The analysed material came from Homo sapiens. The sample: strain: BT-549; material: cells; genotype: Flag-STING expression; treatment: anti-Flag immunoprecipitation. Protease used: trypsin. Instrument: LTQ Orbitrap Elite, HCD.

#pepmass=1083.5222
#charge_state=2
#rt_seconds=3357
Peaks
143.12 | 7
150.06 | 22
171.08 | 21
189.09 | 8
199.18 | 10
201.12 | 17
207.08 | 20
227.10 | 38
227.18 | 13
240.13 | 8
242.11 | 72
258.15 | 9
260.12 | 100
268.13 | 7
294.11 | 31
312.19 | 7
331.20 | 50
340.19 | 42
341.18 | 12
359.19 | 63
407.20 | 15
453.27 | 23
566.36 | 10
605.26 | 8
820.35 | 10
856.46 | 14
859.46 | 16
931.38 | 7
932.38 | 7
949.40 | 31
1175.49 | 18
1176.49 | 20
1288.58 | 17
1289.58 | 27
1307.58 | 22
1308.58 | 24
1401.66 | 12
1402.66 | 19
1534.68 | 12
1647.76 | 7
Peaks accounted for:
y1: 150.06
y2: 207.08
y3: 294.11
y4: 407.20
y8: 859.46
b2: 189.09
b3: 260.12
b4: 359.19
b13: 1307.58
b2-H2O: 171.08
b3-H2O: 242.11
b4-H2O: 341.18
b13-H2O: 1289.58
a4: 331.20
internal-LL-CO: 199.18
internal-IS: 201.12
internal-EP: 227.10
internal-LL: 227.18
internal-SAV-H2O: 240.13
internal-SAV: 258.15
internal-PEL: 340.19
internal-PELL: 453.27
internal-PSTSTM: 605.26
b13 M+1: 1308.58
Call: TSAVPSTSTMSQEPELLISGM, probability 0.90
Chemical formula: C90H152N22O35S2
Error: +3.1 ppm
Bond coverage: 8 of 20
Protein: Stimulator of interferon genes protein (STING1, Q86WV6)
Protein positions: 348-368
Species: Homo sapiens
Observed mass: 2165.030 Da
Termini: one end was not made by the enzyme
Order not fixed by the main ion series: T1-S2, P5-E13, P14-L17